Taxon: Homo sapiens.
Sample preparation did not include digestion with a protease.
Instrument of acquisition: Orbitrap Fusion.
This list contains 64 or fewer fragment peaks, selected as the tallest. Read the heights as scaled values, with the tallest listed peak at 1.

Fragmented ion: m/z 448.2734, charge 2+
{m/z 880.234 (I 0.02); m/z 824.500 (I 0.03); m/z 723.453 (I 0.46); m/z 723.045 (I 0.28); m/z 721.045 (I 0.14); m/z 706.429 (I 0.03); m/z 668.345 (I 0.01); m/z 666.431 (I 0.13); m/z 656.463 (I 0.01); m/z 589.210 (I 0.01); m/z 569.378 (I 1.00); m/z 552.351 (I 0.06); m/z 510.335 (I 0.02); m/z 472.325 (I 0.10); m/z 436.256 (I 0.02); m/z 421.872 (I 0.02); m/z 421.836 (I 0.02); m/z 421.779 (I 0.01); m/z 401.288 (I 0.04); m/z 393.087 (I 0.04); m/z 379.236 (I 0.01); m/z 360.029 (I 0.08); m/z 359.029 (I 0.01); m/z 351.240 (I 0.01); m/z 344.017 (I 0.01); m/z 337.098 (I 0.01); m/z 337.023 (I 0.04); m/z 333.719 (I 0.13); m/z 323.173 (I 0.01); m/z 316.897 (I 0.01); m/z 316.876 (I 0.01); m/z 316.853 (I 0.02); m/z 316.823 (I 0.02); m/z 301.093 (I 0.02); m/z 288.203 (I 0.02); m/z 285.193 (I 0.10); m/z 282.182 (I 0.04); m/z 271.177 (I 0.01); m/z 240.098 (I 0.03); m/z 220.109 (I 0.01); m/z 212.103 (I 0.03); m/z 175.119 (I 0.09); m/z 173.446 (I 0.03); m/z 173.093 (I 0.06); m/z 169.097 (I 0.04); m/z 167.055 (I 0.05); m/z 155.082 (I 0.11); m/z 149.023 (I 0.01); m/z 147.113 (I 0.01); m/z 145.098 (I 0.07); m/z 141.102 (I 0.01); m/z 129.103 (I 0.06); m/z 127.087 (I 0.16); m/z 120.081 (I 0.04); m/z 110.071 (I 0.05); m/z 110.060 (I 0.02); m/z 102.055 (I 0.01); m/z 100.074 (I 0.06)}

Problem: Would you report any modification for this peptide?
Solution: No modifications to list.

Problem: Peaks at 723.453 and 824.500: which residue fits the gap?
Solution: Gap of 101.047 observed, consistent with residue mass 101.048 for threonine (T).

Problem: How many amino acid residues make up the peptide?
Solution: Number of residues: 9.

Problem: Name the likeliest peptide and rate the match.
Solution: ATGPPALLR
Certainty: confident, 99%

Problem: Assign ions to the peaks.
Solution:
569.378: y5
723.453: y7
666.431: y6
333.719: y6^2
155.082: b2-H2O
472.325: y4
285.193: y5^2
175.119: y1
145.098: a2
552.351: y5-NH3
173.093: b2
401.288: y3
282.182: internal-PAL
169.097: internal-PA
706.429: y7-NH3
212.103: b3-H2O
824.500: y8
288.203: y2
379.236: internal-PPAL
323.173: internal-GPPA
271.177: y2-NH3
141.102: internal-PA-CO

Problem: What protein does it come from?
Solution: Pleckstrin homology domain-containing family H member 1 (PLEKHH1, Q9ULM0), residues 675 to 683.

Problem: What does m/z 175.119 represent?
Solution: m/z 175.119, ion y1, the last residue (R), charge 1+.

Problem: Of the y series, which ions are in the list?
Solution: y1, y2, y3, y4, y5, y6, y7 and y8.